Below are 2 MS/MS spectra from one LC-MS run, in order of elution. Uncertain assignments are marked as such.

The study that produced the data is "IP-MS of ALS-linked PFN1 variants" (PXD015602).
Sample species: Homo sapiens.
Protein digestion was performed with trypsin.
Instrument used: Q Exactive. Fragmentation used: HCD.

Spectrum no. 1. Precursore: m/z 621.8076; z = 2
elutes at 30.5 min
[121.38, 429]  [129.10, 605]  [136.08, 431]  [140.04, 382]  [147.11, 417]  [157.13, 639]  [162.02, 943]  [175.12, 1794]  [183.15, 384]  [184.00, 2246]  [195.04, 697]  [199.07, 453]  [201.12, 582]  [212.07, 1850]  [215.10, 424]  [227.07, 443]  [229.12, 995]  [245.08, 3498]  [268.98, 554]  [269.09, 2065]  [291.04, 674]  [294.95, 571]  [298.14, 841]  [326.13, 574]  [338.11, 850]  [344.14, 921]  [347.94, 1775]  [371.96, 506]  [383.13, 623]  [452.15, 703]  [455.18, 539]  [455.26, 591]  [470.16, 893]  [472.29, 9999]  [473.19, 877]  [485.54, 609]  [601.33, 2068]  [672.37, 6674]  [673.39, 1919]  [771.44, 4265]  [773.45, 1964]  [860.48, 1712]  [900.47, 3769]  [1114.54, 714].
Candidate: N(-nh3)NGNSTSLPLSR
Confidence in the match: outside chance, 35%
Runners-up: NN(-nh3)GNSTSLPLSR (outside chance, 35%)
Localization is not certain.
Precursor neutral mass: 1241.601 Da
Explained peaks, assuming the first: 175.12 = y1, 195.04 = b2-NH3, 212.07 = b2, 269.09 = b3, 383.13 = b4, 452.15 = b5-H2O, 455.26 = y4-NH3, 470.16 = b5, 472.29 = y4, 773.45 = y7, 860.48 = y8

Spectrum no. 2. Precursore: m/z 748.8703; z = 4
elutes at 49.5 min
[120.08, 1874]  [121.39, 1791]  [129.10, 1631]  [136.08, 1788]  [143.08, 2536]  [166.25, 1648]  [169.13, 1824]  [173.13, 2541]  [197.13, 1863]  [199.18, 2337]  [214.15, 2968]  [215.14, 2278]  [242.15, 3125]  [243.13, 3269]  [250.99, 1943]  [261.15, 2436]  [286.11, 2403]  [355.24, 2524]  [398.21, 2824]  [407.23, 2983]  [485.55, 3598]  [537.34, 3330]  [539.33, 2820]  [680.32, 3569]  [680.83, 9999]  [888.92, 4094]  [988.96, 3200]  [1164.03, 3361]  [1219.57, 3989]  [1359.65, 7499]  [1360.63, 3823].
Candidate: QIISILESMSNDTSLPDKC(cam)NSFLHNK via the M+1 peak
Confidence in the match: uncertain, 60%
Precursor neutral mass: 2991.452 Da (M+1 peak)
Explained peaks: 120.08 = imm(F), 129.10 = y1-H2O, 214.15 = a2, 242.15 = b2, 261.15 = y2, 355.24 = b3, 398.21 = y3, 537.34 = b5-H2O, 680.32 = y11²⁺, 680.83 = y11²⁺ iso1, 988.96 = y17²⁺, 1359.65 = y11